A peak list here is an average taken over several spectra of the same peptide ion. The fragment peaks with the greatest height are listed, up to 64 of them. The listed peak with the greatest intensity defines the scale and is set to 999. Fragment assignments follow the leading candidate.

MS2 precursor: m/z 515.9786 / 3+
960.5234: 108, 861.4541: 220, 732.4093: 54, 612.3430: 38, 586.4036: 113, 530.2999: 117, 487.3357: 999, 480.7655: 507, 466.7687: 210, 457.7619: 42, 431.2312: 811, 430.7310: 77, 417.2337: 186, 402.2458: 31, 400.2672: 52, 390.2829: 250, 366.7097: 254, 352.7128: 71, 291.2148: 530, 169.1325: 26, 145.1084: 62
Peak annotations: 487.3357 y3 | 431.2312 b5++ | 291.2148 y1 | 480.7655 b6++ | 366.7097 b4++ | 390.2829 y2 | 861.4541 b5 | 530.2999 b7++ | 586.4036 y4 | 960.5234 b6 | 145.1084 whole tag | 732.4093 b4
First choice: [iTRAQ4plex]-EK[iTRAQ4plex]GEEVVPVK[iTRAQ4plex], 0.99
PTMs: an iTRAQ 4-plex tag on the N-terminus, an iTRAQ 4-plex tag on K2 and an iTRAQ 4-plex tag on K10; Calculated mass: 1544.9139 Da; Order not fixed by the main ion series: E1-E4

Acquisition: Taxonomy: Plasmodium falciparum. Fragmentation mode: HCD.